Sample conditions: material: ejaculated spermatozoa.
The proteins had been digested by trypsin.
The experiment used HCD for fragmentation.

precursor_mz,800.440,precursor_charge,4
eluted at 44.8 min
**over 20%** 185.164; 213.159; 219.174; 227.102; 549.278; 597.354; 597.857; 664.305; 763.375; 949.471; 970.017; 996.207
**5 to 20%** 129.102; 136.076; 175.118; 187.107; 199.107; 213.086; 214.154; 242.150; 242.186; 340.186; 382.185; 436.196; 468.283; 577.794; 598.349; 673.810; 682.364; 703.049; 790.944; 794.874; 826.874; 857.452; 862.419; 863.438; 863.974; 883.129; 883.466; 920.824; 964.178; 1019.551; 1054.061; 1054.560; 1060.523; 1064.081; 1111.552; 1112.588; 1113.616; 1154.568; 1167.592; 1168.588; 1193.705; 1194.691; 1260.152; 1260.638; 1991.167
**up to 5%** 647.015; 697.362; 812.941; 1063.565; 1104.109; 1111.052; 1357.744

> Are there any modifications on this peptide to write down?
Yes. Reportable: carbamidomethylation on C28.

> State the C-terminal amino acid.
R, that is, arginine.

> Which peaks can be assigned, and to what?
a(2)	185.164
y(27)³⁺	996.207
y(6)	763.375
y(5)	664.305
y(4)	549.278
internal PE	227.102
b(2)	213.159
y(8)	949.471
internal IPE	340.186
y(19)²⁺	1060.523
y(3)	436.196
y(23)²⁺	1260.152
y(11)	1260.638
y(24)³⁺ isotope	883.466
y(25)³⁺	920.824
y(20)²⁺ isotope	1111.552
y(1)	175.118
y(15)²⁺	857.452
internal PT	199.107
internal PD	213.086
y(24)³⁺	883.129
y(21)²⁺	1167.592
internal VS	187.107
y(6)²⁺	382.185
internal LK	242.186
y(20)²⁺	1111.052

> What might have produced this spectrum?
VIPELKGKLTGMAFRVPTPDVSVVDLTC(+57.02)R
Confidence: very high, 99%

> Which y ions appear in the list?
y1, y3, y4, y5, y6, y8, y11, y15, y19, y20, y21, y23, y24, y25 and y27.

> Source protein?
Glyceraldehyde-3-phosphate dehydrogenase, testis-specific (GAPDHS, O14556), residues 292 to 320.

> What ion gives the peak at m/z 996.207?
The ion y(27)³⁺ gives the peak at m/z 996.207; it corresponds to the last 27 residues (PELKGKLTGMAFRVPTPDVSVVDLTCR), charge 3+.

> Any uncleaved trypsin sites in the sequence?
3 left uncut: after K6, K8 and R15.